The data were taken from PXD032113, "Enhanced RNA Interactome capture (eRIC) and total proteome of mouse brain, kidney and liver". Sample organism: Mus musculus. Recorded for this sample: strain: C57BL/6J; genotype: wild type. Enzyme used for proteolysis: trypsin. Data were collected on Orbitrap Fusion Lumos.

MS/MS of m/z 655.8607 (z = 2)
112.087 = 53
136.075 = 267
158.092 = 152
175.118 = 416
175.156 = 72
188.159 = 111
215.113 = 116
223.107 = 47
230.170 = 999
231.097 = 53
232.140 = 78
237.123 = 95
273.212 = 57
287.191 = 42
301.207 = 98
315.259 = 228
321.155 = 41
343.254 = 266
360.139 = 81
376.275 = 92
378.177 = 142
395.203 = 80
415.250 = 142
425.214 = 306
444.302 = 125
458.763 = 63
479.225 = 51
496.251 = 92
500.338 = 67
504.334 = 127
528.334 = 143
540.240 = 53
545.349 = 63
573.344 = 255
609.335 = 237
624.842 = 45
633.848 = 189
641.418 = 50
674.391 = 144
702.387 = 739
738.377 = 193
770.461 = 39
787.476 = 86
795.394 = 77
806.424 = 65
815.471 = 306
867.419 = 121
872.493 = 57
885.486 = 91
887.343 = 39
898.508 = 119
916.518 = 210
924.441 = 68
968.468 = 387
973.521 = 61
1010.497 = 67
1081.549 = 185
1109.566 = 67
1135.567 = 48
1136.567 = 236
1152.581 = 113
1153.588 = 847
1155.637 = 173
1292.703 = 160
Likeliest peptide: [TMT6plex]-LTEEITYGR
Probability correct: 99%
Also possible: none found
Formula: C55[13C]4H96N13[15N]O19
Monoisotopic mass: 1309.7081 Da
Cleavages seen: 8 of 8
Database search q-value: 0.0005
Precursor neutral mass: 1309.707 Da
Order not shown by the fragments: none
Peak labels:
- 112.087: imm R-NH3
- 136.075: imm Y
- 158.092: y1-NH3
- 175.118: y1
- 215.113: y2-NH3
- 230.170: intact tag
- 231.097: internal-TE
- 232.140: y2
- 315.259: a1
- 343.254: b1
- 360.139: internal-TEE
- 378.177: y3-NH3
- 395.203: y3
- 444.302: b2
- 479.225: y4-NH3
- 496.251: y4
- 545.349: a3
- 573.344: b3
- 609.335: y5
- 674.391: a4
- 702.387: b4
- 738.377: y6
- 787.476: a5
- 815.471: b5
- 867.419: y7
- 898.508: b6-H2O
- 916.518: b6
- 968.468: y8